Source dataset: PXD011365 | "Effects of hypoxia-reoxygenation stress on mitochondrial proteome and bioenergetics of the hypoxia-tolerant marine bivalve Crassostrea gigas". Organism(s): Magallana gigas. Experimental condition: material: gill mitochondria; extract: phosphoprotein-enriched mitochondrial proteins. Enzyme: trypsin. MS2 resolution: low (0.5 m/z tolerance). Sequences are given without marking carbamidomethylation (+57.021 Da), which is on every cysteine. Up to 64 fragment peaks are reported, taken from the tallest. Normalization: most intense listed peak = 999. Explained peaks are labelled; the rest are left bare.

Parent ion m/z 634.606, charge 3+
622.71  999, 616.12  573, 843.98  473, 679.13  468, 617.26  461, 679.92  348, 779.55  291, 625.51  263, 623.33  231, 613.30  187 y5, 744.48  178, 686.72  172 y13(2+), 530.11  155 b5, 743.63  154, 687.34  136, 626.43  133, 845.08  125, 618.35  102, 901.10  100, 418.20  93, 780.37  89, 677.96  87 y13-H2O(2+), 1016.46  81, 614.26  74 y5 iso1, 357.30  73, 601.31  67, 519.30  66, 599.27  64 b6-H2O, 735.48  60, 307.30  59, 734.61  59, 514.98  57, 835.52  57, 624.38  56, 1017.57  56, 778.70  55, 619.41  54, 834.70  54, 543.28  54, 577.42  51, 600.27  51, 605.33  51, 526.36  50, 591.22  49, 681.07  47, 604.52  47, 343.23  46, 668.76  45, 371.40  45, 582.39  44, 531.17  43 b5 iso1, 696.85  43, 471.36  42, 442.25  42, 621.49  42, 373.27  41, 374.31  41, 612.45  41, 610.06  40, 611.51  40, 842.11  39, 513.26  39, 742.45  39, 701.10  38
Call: ASQNESPSNEGSTPPEDR - 60%
Measured neutral mass: 1900.796 Da